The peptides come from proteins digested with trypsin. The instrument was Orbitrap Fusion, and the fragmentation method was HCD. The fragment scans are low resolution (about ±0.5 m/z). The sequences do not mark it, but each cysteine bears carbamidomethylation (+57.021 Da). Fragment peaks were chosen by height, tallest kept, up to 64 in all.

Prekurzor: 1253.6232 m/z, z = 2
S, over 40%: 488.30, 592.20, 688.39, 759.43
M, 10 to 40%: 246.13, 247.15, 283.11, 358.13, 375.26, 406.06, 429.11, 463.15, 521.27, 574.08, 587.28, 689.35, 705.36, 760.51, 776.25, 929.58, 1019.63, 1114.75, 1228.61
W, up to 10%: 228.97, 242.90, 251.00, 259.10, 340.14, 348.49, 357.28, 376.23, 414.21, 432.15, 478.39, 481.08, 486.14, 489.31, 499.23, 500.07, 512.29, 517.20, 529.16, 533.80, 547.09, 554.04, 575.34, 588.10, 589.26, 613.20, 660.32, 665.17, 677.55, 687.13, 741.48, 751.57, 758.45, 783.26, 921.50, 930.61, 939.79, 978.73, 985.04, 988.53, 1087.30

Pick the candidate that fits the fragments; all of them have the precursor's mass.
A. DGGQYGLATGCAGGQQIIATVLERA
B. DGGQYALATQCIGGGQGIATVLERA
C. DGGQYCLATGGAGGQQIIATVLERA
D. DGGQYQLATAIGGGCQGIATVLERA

Option B. Matched b and y ions stand at 8 for A, 15 for B, 8 for C and 10 for D.

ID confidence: near certain
Interpreted peaks: {"246.13": "y2", "340.14": "b4-H2O", "357.28": "y3-H2O", "358.13": "b4", "375.26": "y3", "376.23": "y3 13C", "488.30": "y4", "489.31": "y4 13C", "521.27": "b5", "574.08": "b6-H2O", "575.34": "b6-NH3", "587.28": "y5", "588.10": "y5 13C", "592.20": "b6", "688.39": "y6", "689.35": "y6 13C", "705.36": "b7", "741.48": "y7-H2O", "751.57": "y15++", "758.45": "b8-H2O", "759.43": "y7", "760.51": "y7 13C", "776.25": "b8", "929.58": "y9", "930.61": "y9 13C", "988.53": "b10-NH3", "1114.75": "y11", "1228.61": "y13"}